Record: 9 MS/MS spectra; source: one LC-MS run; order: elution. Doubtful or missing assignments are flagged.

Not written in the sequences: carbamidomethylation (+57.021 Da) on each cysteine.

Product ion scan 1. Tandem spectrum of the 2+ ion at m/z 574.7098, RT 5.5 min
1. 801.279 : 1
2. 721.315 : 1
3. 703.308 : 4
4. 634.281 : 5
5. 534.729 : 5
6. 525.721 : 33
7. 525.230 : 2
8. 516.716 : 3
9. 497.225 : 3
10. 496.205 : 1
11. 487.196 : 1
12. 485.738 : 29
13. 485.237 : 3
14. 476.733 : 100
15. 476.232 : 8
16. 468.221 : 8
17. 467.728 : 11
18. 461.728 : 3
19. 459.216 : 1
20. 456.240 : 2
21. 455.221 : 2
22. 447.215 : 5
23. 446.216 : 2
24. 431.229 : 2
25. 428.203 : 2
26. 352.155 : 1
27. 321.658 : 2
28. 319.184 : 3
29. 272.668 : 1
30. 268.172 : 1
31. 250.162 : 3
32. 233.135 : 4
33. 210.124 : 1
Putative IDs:
* SR(+6)S(ph)HS(ph)CSR(+6) | 80%
* S(ph)R(+6)SHS(ph)CSR(+6) | 10%
Neutral mass: 1147.405 Da
Fragment ions (first sequence): 233.135 [b2-NH3], 250.162 [b2], 268.172 [y2], 319.184 [b3-H3PO4], 428.203 [y3], 456.240 [b4-H3PO4], 497.225 [y4-H3PO4], 525.721 [precursor-H3PO4^2+], 634.281 [y5-H3PO4], 801.279 [y6-H3PO4]

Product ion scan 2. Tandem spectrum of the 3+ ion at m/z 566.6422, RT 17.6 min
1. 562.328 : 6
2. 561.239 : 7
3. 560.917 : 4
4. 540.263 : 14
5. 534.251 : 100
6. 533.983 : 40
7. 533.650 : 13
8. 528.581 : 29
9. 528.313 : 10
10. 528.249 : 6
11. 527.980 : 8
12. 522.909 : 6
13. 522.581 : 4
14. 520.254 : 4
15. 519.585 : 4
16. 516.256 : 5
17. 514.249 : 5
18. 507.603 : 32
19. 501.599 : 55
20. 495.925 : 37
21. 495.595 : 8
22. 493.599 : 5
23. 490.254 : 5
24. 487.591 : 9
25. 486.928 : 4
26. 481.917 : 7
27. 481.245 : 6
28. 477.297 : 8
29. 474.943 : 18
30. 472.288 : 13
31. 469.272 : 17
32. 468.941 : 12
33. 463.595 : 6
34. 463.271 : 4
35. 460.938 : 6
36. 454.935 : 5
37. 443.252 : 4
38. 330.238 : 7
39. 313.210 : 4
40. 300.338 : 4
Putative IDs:
* R(+6)K(+4)PSNAS(ph)EK(+4)EPTQK(+4) | 20%
* R(+6)K(+4)PS(ph)NASEK(+4)EPTQK(+4) | 10%
Neutral mass: 1696.905 Da
Fragment ions (first sequence): 477.297 [y4], 533.983 [precursor-H3PO4^3+], 562.328 [b10-H3PO4^2+]

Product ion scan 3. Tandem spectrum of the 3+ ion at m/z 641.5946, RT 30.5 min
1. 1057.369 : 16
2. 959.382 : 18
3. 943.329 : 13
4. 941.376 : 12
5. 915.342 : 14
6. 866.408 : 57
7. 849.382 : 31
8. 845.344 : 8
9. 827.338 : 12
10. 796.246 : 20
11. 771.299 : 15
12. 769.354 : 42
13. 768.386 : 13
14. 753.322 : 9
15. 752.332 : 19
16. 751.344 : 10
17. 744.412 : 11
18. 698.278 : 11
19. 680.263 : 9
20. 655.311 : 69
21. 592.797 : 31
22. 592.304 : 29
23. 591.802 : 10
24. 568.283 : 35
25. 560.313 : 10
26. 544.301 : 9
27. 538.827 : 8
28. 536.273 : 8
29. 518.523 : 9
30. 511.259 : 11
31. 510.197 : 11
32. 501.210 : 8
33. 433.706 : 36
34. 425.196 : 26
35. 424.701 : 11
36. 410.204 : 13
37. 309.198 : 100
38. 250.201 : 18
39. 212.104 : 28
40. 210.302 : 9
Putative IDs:
* S(ph)TSHTSDFNPNSGSDQR(+6) | 30%
* STS(ph)HTSDFNPNSGSDQR(+6) | 25%
* STSHTS(ph)DFNPNSGSDQR(+6) | 15%
* STSHT(ph)SDFNPNSGSDQR(+6) | 15%
Neutral mass: 1921.762 Da
Fragment ions (first sequence): 212.104 [int(NP)], 309.198 [y2], 424.701 [y8-H2O^2+], 425.196 [y8-NH3^2+], 433.706 [y8^2+], 511.259 [y4], 568.283 [y5], 655.311 [y6], 698.278 [b7-H3PO4], 751.344 [y7-H2O], 752.332 [y7-NH3], 769.354 [y7], 796.246 [b7], 845.344 [b8-H3PO4], 849.382 [y8-NH3], 866.408 [y8], 943.329 [b8], 959.382 [b9-H3PO4], 1057.369 [b9]

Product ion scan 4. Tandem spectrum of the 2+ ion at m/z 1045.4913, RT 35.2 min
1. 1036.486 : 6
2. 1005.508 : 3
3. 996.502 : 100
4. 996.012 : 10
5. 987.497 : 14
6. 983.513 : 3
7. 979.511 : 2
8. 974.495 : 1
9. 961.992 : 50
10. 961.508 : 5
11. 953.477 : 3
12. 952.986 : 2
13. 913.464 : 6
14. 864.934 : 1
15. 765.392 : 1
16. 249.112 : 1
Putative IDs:
* S(ph)PPR(+6)EGSQGELTPANSQSR(+6) | 90%
Molecular formula: C68[13C]12H133N28O35P | Explained intensity: 85% | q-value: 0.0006 | Neutral mass: 2088.968 Da
Fragment ions: 765.392 [y7], 864.934 [y16^2+], 913.464 [y17^2+], 952.986 [y18-H2O^2+], 953.477 [y18-NH3^2+], 961.508 [y9-H2O], 961.992 [y18^2+], 979.511 [y9], 996.502 [precursor-H3PO4^2+], 1036.486 [precursor-H2O^2+]

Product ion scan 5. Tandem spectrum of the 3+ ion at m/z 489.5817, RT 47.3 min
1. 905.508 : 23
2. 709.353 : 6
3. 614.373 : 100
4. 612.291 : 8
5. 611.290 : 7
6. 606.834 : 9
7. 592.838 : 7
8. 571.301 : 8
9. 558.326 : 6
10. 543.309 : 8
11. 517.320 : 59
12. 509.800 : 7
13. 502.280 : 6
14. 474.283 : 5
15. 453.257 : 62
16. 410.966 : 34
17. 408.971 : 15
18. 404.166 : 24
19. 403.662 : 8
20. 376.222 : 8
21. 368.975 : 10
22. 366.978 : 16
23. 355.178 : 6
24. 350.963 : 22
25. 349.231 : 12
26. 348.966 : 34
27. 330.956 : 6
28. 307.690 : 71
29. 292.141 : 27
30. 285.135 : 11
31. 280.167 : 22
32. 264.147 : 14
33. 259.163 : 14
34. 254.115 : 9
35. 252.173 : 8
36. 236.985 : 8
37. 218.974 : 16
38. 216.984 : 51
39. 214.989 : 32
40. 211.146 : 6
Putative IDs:
* SPS(ph)PLPGHPPAPAR(+6) | 85%
* S(ph)PSPLPGHPPAPAR(+6) | 15%
Molecular formula: C56[13C]6H98N19O20P | Explained intensity: 52% | Neutral mass: 1465.723 Da
Fragment ions (first sequence): 211.146 [int(PL)], 254.115 [b3-H3PO4], 259.163 [y5^2+], 292.141 [int(PGH)], 307.690 [y6^2+], 349.231 [y3], 376.222 [y7^2+], 453.257 [y9^2+], 502.280 [int(PLPGH)], 509.800 [y10^2+], 517.320 [y5], 558.326 [y11^2+], 592.838 [y12-H3PO4^2+], 614.373 [y6], 905.508 [y9]

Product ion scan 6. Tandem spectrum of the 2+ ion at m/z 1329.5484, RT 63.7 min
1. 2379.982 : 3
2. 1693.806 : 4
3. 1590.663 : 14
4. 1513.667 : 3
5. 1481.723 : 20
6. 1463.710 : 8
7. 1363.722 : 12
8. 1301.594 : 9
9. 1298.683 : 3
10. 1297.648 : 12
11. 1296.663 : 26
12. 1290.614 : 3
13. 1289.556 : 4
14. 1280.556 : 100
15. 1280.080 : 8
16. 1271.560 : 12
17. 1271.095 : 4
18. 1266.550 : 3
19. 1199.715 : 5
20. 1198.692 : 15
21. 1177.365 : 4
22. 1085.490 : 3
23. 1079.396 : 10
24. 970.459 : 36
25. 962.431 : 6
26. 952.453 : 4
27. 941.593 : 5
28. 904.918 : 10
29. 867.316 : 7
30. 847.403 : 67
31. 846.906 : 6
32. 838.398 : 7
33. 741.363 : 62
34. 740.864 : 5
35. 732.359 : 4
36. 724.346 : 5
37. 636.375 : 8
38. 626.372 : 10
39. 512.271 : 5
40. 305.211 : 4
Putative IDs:
* FTGS(ph)FDDDPDPHR(+6)DPYGEEVDR(+6) | 60%
* FT(ph)GSFDDDPDPHR(+6)DPYGEEVDR(+6) | 30%
Neutral mass: 2657.082 Da
Fragment ions (first sequence): 512.271 [int(DPHR(+6))], 724.346 [int(PDPHR(+6)D)], 732.359 [y12-H2O^2+], 741.363 [y12^2+], 838.398 [y14-H2O^2+], 847.403 [y14^2+], 867.316 [b8-H3PO4], 904.918 [y15^2+], 952.453 [y8-H2O], 962.431 [y16^2+], 970.459 [y8], 1079.396 [b10-H3PO4], 1085.490 [y9], 1177.365 [b10], 1280.556 [precursor-H3PO4^2+], 1463.710 [y12-H2O], 1481.723 [y12], 1590.663 [b14-H3PO4], 1693.806 [y14], 2379.982 [b21-H3PO4]

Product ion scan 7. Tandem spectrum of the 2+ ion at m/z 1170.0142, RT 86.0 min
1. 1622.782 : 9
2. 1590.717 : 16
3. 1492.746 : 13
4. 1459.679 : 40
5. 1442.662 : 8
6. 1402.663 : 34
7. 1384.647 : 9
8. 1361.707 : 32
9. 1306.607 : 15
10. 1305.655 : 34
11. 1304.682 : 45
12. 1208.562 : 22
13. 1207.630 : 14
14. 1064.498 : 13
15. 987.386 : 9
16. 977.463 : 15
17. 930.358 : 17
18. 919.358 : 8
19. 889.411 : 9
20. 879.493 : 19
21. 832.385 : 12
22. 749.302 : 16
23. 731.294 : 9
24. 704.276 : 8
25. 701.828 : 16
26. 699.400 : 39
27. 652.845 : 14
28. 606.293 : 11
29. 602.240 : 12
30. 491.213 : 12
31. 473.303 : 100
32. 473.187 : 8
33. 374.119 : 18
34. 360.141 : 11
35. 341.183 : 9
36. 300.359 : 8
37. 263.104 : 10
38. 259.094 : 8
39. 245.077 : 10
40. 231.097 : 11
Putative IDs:
* FDLDEEMGPPGSSPT(ph)PEPPQK(+4) | 98%
Molecular formula: C98H144[2H]4N23O39PS | Explained intensity: 79% | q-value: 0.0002 | Neutral mass: 2338.014 Da
Fragment ions: 231.097 [int(EE-CO)], 245.077 [int(DE)], 259.094 [int(EE)], 263.104 [b2], 374.119 [int(DEE)], 473.187 [int(DLDE)], 473.303 [y4], 491.213 [b4], 602.240 [b5-H2O], 652.845 [y13-H3PO4^2+], 699.400 [y6], 701.828 [y13^2+], 731.294 [b6-H2O], 749.302 [b6], 879.493 [y8-H3PO4], 919.358 [b8-H2O], 977.463 [y8], 1064.498 [y9], 1207.630 [y12-H3PO4], 1208.562 [y11], 1304.682 [y13-H3PO4], 1361.707 [y14-H3PO4], 1384.647 [y13-H2O], 1402.663 [y13], 1442.662 [y14-NH3], 1459.679 [y14], 1492.746 [y15-H3PO4], 1590.717 [y15]

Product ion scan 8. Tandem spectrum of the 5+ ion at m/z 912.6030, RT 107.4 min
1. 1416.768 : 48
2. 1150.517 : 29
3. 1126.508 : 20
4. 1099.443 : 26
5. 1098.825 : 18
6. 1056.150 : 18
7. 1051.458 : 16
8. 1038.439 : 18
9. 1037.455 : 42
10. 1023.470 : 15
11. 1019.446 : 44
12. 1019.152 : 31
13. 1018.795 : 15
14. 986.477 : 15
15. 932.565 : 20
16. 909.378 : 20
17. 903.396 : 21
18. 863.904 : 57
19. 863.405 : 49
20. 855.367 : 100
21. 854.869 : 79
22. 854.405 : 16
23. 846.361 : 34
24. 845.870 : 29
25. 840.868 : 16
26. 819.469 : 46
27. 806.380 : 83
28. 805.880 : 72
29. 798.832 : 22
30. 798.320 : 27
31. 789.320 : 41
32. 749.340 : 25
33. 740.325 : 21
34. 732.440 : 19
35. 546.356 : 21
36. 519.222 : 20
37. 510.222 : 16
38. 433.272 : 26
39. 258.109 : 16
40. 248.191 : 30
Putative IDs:
* ENSR(+6)PM(ox)GDQIQEPES(ph)EHGS(ph)EPDFLHNPQMQISWLGQPK(+4) | 90%
Molecular formula: C181[13C]6H280[2H]4N54O71P2S2 | Explained intensity: 31% | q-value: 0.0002 | Neutral mass: 4557.979 Da
Fragment ions: 248.191 [y2], 433.272 [y4], 510.222 [b9-H2O^2+], 519.222 [b9^2+], 546.356 [y5], 732.440 [y6], 819.469 [y7], 909.378 [b8], 932.565 [y8], 1019.446 [b9-H2O], 1037.455 [b9], 1051.458 [y26^3+], 1150.517 [b10], 1416.768 [y12]

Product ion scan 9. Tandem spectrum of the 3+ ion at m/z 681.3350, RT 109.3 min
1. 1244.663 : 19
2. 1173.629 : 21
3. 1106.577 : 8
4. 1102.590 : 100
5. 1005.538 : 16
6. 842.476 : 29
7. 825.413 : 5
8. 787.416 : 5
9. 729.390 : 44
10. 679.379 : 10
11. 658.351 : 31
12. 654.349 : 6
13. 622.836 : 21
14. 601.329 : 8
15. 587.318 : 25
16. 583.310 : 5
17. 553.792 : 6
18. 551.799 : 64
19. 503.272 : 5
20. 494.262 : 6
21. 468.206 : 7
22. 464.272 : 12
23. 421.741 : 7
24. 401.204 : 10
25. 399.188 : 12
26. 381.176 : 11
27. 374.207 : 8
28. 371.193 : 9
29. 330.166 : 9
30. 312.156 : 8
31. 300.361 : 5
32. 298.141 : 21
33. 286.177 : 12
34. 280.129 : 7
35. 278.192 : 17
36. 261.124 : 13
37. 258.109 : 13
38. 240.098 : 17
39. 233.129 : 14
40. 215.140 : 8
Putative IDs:
* TS(ph)SLDTLAAPYLAGHWPR(+6) | 45%
* TSS(ph)LDTLAAPYLAGHWPR(+6) | 40%
* T(ph)SSLDTLAAPYLAGHWPR(+6) | 10%
Neutral mass: 2040.983 Da
Fragment ions (first sequence): 215.140 [int(TL)], 233.129 [int(PY-CO)], 258.109 [b3-H3PO4], 261.124 [int(PY)], 278.192 [y2], 286.177 [int(TLA)], 312.156 [int(LDT-H2O)], 330.166 [int(LDT)], 371.193 [b4-H3PO4], 374.207 [int(PYL)], 401.204 [int(DTLA)], 421.741 [y7^2+], 464.272 [y3], 503.272 [y8^2+], 551.799 [y9^2+], 587.318 [y10^2+], 601.329 [y4], 622.836 [y11^2+], 658.351 [y5], 679.379 [y12^2+], 729.390 [y6], 787.416 [y14^2+], 842.476 [y7], 1005.538 [y8], 1102.590 [y9], 1173.629 [y10], 1244.663 [y11]

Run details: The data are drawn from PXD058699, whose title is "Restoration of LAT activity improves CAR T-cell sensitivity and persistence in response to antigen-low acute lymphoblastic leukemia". The sample comes from Homo sapiens. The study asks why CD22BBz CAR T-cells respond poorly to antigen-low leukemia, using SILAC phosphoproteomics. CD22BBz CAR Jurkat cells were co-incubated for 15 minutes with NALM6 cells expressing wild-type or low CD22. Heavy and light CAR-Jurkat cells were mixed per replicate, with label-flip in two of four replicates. SDS/TCEP lysis, SP3 digestion with Lys-C/trypsin, TiO2 then Fe-NTA phosphopeptide enrichment, high-pH C18 fractionation into 12 concatenated fractions; SILAC (light/medium/heavy) analysed on Q Exactive HF-X. Conditions of this sample: strain: Jurkat (CD22BBz CAR clone) co-incubated with NALM6; material: cells; time: 15 min co-incubation; extract: phosphopeptides (TiO2 and Fe-NTA enrichment); fraction: high pH fraction 11. The peptides result from digestion with trypsin. Instrument used: Q Exactive HF-X. Fragmentation used: HCD.